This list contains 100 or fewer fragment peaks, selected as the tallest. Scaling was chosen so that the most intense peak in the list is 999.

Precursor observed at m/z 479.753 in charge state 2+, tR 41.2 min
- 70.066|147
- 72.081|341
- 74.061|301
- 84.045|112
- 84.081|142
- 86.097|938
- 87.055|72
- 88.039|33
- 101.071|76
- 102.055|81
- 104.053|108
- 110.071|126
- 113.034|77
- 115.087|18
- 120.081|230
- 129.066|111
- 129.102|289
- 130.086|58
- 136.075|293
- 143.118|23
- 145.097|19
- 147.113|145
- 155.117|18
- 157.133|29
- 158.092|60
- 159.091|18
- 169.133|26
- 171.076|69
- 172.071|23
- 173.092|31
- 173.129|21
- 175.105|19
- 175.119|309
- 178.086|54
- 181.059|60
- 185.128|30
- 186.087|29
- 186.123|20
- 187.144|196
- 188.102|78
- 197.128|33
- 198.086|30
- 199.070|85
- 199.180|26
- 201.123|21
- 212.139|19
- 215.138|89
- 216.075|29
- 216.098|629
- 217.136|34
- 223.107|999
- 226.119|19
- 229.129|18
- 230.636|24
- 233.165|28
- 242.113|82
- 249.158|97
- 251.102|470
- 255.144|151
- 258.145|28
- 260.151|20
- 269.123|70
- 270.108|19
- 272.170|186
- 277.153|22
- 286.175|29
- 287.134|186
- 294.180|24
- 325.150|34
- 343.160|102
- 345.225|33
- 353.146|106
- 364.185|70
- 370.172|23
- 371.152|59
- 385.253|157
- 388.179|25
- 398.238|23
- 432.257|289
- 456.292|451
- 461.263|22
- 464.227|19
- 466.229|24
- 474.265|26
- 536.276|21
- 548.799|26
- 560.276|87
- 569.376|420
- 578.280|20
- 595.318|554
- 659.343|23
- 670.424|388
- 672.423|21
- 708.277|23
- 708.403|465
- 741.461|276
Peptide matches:
#1 SYLYSVAR (99%)
Modified residues: none; Elemental formula: C44H67N11O13; Calculated mass: 957.4920 Da; Taxon: Nasonia vitripennis; Neutral mass: 957.491 Da
Annotated peaks:
- immonium V, 72.081
- immonium L/I, 86.097
- immonium Y, 136.075
- y1-NH3, 158.092
- y1, 175.119
- a2, 223.107
- y2-NH3, 229.129
- int(YL-CO), 249.158
- b2, 251.102
- int(SVA), 258.145
- int(YL), 277.153
- y3, 345.225
- b3, 364.185
- y4, 432.257
- y5, 595.318
- y6, 708.403
Likely interfering peptide: TNATLALPR, charge 2, m/z 478.78; its peaks: b2 216.098, y2 272.170, b3 287.134, y3 385.253, b4 388.179, y4 456.292, y5 569.376, y6 670.424, y7 741.461

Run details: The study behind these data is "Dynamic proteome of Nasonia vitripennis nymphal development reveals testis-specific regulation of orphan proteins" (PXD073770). Organism of origin: Nasonia vitripennis. The proteins were cleaved with trypsin. Which instrument? Q Exactive HF.